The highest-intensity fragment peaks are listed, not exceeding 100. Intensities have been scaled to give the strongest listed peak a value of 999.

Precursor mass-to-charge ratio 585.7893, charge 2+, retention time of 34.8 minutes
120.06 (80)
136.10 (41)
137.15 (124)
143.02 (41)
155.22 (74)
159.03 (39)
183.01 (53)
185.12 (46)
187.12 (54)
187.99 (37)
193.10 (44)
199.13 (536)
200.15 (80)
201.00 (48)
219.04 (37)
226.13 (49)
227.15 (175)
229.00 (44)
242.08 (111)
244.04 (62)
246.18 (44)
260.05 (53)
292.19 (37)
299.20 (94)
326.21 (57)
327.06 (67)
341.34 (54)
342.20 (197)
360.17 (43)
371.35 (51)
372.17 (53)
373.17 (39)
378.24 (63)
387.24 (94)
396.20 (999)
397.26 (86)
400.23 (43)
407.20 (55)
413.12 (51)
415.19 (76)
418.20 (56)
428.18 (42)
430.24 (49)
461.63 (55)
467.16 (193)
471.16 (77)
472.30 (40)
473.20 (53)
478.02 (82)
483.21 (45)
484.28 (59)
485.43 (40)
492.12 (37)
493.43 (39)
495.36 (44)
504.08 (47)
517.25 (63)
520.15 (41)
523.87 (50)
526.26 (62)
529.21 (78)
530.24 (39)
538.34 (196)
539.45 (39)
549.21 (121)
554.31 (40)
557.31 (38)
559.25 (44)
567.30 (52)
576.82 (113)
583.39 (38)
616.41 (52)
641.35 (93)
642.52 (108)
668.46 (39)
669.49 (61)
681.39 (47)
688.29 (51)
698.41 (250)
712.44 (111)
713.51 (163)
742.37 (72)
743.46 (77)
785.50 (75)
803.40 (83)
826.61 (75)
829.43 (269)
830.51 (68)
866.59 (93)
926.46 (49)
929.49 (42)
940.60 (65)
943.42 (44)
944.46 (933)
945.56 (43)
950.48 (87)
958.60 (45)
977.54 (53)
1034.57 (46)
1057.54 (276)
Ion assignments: 155.22: y1 +K(+8.01), 242.08: y2 +S, 299.20: y3 +G, 396.20: y4 +P, 467.16: y5 +A, 538.34: y6 +A, 698.41: y7 +C(+57.02), 829.43: y8 +M, 944.46: y9 +D, 1057.54: y10 +L, 227.15: b2 +IL, 342.20: b3 +D, 929.49: b9, 137.15: y1-H2O, 378.24: y4-H2O, 926.46: y9-H2O, 199.13: a2, 576.82: parent-H2O++, 397.26: y4 iso1, 539.45: y6 iso1, 830.51: y8 iso1, 945.56: y9 iso1
First choice: ILDMC(+57.02)AAPGSK(+8.01)
Chance of being right: 99%
Other possibilities: none close
Elemental formula: C42[13C]6H83N11[15N]2O16S2 | Calculated mass: 1169.5664 Da | Precursor mass error: -2.0 ppm | Bond coverage: 10 of 10 | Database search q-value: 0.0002 | Source protein: RNA cytosine C(5)-methyltransferase NSUN2 (NSUN2, Q08J23) | Protein's organism: Homo sapiens | Residues whose order the peaks leave open: none

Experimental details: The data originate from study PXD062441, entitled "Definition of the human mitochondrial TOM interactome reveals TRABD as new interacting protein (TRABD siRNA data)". The sample was obtained from Homo sapiens. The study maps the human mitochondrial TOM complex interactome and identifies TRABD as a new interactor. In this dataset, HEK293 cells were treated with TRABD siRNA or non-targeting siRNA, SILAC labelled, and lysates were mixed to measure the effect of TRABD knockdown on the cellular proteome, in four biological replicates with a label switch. Conditions of this sample: strain: HEK293 Flp-In T-REx; material: whole cell lysate; medium: SILAC DMEM high glucose with 10% dialyzed FBS; time: 72 h after siRNA transfection; silac mix: TRABD siRNA versus non-targeting siRNA. The digest was prepared with trypsin. Acquisition: HCD on Orbitrap Ascend. Fragment m/z values are accurate only to about 0.5.